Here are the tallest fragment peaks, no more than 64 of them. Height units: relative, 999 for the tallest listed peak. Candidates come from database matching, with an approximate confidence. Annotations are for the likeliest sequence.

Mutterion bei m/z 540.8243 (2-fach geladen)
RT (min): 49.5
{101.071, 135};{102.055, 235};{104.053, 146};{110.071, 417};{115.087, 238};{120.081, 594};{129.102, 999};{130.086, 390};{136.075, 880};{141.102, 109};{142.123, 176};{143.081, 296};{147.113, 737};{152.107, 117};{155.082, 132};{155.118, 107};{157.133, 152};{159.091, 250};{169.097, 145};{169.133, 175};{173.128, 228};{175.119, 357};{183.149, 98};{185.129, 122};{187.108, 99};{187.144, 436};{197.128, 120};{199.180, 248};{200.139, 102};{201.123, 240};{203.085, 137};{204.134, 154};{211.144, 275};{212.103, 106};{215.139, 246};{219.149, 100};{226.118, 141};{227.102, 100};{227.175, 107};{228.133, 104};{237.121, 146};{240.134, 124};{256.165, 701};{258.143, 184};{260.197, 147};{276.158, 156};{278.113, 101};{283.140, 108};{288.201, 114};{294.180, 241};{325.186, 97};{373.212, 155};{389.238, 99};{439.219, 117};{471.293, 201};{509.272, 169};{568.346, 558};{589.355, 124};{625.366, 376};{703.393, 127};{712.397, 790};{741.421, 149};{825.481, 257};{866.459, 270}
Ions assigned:
- y1, 147.11
- y2, 204.13
- y5, 471.29
- y6, 568.35
- y7, 625.37
- y8, 712.40
- y9, 825.48
- b2, 143.08
- b3, 256.17
- y1-H2O, 129.10
- y1-NH3, 130.09
- y2-NH3, 187.11
- a2, 115.09
- int. GIG, 228.13
- int. LSG-H2O, 240.13
- int. LSG, 258.14
- int. PGIG, 325.19
Proposed peptides:
* AALLSGPPGIGK, 99%
Modifications: none
Error: +0.1 ppm
Cleavages seen: 8 of 11
From protein: Replication factor C subunit 1 (Gnf1, P35600)
Location: 482-493
Measured neutral mass: 1079.634 Da
Residues whose order the peaks leave open: P8-I10

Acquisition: Origin (species): Drosophila melanogaster. Peptides were produced with trypsin as the protease. The spectra come from Q Exactive, and fragmentation was by HCD.